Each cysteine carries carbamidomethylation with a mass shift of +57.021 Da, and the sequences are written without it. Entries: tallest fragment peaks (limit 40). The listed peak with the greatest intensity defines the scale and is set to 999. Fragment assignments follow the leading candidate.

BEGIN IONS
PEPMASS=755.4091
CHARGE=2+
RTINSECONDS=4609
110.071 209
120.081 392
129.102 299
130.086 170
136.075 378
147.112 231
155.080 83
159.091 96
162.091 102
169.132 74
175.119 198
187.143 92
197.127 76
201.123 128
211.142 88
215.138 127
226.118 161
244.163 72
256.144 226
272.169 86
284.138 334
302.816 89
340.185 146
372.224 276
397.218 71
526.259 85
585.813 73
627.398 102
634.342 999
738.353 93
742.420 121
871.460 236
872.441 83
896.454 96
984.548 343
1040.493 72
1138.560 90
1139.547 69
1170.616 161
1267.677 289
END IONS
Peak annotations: y1-H2O (129.102), y1-NH3 (130.086), y1 (147.112), Imm-W (159.091), int(VP-CO) (169.132), int(VP) (197.127), int(IP) (211.142), a2 (215.138), int(PQ) (226.118), int(PW-CO) (256.144), int(PW) (284.138), b3 (340.185), y3 (372.224), b4 (526.259), y9²⁺ (585.813), y5 (627.398), y10²⁺ (634.342), y6 (742.420), y7 (871.460), y8 (984.548), y9 (1170.616), y10 (1267.677)
Peptide: [+27.9949]-TIPWLEDRVPQK
Assignment confidence: more likely than not
Not ruled out: T[+27.9949]IPWLEDRVPQK (less likely)
Too few site-determining ions to place the modification firmly.
Protein: Alpha-actinin-4 (Actn4, P57780) | Protein positions: 313-324 | Taxon: Mus musculus | Precursor neutral mass: 1508.804 Da

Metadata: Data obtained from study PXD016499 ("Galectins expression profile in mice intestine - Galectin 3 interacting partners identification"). Source species: Mus musculus. Recorded for this sample: strain: C57BL/6; material: jejunum enterocytes. Proteins were proteolysed with trypsin. The peptide ions were fragmented by HCD.